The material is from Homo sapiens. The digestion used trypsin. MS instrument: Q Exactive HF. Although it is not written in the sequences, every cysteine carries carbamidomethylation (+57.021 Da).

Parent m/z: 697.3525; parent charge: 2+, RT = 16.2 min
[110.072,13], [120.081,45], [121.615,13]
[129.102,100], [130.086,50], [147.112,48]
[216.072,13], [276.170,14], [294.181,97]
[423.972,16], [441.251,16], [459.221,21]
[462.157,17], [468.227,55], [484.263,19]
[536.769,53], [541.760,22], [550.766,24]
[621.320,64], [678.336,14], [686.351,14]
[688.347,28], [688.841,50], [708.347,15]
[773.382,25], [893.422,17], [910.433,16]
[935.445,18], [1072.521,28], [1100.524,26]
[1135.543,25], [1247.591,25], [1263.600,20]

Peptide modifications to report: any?
No, there is none to report.

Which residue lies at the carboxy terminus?
K (lysine).

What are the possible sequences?
NRNVHSGSTFFK (confidence 99%)

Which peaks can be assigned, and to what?
110.07 is immonium H, 120.08 is immonium F, 129.10 is y1-H2O, 130.09 is y1-NH3, 147.11 is y1, 276.17 is y2-H2O, 294.18 is y2, 441.25 is y3, 468.23 is b9-H2O^2, 484.26 is b4, 541.76 is b10-H2O^2, 550.77 is b10^2, 621.32 is b5, 686.35 is y6, 688.35 is precursor-H2O^2, 688.84 is precursor-NH3^2, 708.35 is b6, 773.38 is y7, 893.42 is y8-NH3, 910.43 is y8, 935.45 is b9-H2O, 1072.52 is a10, 1100.52 is b10, 1247.59 is b11

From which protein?
Inter-alpha-trypsin inhibitor heavy chain H4 (ITIH4, Q14624), residues 615 to 626.

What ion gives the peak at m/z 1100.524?
m/z 1100.524, ion b10, the first 10 residues (NRNVHSGSTF), charge 1+.